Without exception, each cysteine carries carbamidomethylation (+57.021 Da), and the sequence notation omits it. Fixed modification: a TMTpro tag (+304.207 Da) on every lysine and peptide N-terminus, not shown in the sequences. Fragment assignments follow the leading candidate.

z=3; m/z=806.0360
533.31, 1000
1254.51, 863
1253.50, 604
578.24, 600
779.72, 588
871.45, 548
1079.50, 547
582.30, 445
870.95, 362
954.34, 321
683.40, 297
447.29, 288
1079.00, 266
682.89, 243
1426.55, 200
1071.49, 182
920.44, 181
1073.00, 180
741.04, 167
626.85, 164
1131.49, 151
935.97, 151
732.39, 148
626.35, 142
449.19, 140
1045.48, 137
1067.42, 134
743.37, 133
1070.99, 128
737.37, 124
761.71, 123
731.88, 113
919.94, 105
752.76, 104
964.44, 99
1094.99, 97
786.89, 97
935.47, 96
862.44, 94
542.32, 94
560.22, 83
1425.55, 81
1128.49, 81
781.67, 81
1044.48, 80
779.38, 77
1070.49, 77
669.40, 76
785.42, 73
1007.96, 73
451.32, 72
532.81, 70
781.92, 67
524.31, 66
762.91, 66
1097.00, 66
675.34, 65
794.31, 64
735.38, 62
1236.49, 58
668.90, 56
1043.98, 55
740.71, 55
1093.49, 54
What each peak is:
y3 +NCR 449.19
y4 +E 578.24
y6 +TD 794.31
y7 +C 954.34
y8 +I 1067.42
y9 +W 1253.50
y11 +GD 1425.55
b5²⁺ 582.30
b6²⁺ +W 675.34
b7²⁺ +I 731.88
b10²⁺ +CTD 919.94
y4-H2O 560.22
b3-H3PO4²⁺ 447.29
b5-H3PO4²⁺ 533.31
b6-H3PO4²⁺ 626.35
b7-H3PO4²⁺ 682.89
b8-H3PO4²⁺ 762.91
b10-H3PO4²⁺ 870.95
b11-H3PO4²⁺ 935.47
b6-H3PO4²⁺ M+1 626.85
b7-H3PO4²⁺ M+1 683.40
b7²⁺ M+1 732.39
b10-H3PO4²⁺ M+1 871.45
b10²⁺ M+1 920.44
b11-H3PO4²⁺ M+1 935.97
y9 M+1 1254.51
Suggested sequence: S[Phospho]KSGDWICTDENCR (confidence 0.50); else SKS[Phospho]GDWICTDENCR (confidence 0.50)
Same sequence; the site is what is uncertain.
From protein: Zinc finger Ran-binding domain-containing protein 2 (PF3D7_0408300, Q9U0K3)
Protein positions: 10-23
Taxon: Plasmodium falciparum
Observed mass: 2415.086 Da

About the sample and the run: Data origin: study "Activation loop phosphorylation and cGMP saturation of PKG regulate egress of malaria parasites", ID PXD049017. The biological source of the sample is Plasmodium falciparum 3D7. Conditions of this sample: strain: 3D7; material: schizonts; treatment: compound 2 for 2 h then washout for 15 min; extract: phosphopeptides (SMOAC TiO2 and Fe-NTA), high pH reversed-phase fraction; tmt mix: PKG-GFP control, pkg T695A and pkg T695E lines (rapamycin treated), 3 biological x 2 technical replicates; fraction: 4. Enzyme used for proteolysis: trypsin. Acquired on Orbitrap Eclipse with CID.